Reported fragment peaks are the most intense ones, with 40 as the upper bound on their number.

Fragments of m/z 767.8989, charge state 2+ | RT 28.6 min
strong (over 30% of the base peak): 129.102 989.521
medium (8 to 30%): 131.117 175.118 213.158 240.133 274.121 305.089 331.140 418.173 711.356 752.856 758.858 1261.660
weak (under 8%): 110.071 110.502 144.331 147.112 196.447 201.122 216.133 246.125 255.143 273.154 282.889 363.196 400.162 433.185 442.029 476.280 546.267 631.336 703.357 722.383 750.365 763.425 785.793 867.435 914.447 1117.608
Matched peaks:
- y(1) +R, 175.12
- y(3) +TS, 363.20
- y(4) +I, 476.28
- y(7) +STV, 763.43
- y(9) +PE, 989.52
- y(10) +K, 1117.61
- y(12) +GS, 1261.66
- y(12) 2+, 631.34
- y(13) 2+ +C(cam), 711.36
- b(2) +LC(cam), 274.12
- b(3) +G, 331.14
- b(4) +S, 418.17
- b(5) +K, 546.27
- b(4)-H2O, 400.16
- a(2), 246.13
- internal TV, 201.12
- internal VI, 213.16
- internal SK, 216.13
- internal GSK-H2O, 255.14
- internal GSK, 273.15
- internal C(cam)GS, 305.09
- internal C(cam)GSK, 433.19
Leading candidate: LC(cam)GSKPESTVITSR - 0.99
Mods: carbamidomethylation on C2
Calculated mass: 1533.7821 Da
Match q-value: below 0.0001
Residues the ladder does not order: P6-E7, S8-V10, T12-S13

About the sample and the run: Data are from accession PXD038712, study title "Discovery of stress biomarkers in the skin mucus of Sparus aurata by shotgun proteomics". The material is from Sparus aurata. Experimental condition: material: skin mucus; treatment: hypoxia. Protease used: trypsin. What were the spectra measured on? Q Exactive.